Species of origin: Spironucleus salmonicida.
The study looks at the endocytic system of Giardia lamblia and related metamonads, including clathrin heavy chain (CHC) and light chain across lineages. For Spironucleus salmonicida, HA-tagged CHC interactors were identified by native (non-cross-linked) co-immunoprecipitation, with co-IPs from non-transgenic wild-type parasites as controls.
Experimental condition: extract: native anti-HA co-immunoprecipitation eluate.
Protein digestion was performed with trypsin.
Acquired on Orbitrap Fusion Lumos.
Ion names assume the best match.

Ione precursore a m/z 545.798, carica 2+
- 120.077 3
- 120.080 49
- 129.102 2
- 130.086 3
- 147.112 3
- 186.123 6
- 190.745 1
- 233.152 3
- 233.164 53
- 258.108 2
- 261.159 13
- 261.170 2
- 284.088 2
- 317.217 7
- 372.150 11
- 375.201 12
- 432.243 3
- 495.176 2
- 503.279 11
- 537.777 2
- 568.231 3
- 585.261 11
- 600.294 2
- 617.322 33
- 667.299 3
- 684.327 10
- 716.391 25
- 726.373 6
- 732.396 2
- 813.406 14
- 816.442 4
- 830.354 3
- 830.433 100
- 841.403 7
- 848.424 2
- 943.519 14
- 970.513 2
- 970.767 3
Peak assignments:
m/z 147.112: y_1+ +K
m/z 317.217: y_3+ +AV
m/z 432.243: y_4+ +D
m/z 503.279: y_5+ +A
m/z 617.322: y_6+ +N
m/z 716.391: y_7+ +V
m/z 830.433: y_8+ +N
m/z 943.519: y_9+ +L
m/z 261.159: b_2+ +FL
m/z 375.201: b_3+ +N
m/z 129.102: y_1-H2O+
m/z 130.086: y_1-NH3+
m/z 600.294: y_6-NH3+
m/z 813.406: y_8-NH3+
m/z 233.164: a_2+
m/z 258.108: internal ADA
m/z 372.150: internal NADA
m/z 120.080: imm F
Best candidate: FLNVNADAVK, 0.99
PTMs: none
Calculated monoisotopic mass: 1089.5819 Da
Protein: Ribosome biogenesis protein ERB1 (SS50377_11973, V6LTL6)
Measured neutral mass: 1089.581 Da
Residues whose order the peaks leave open: A8-V9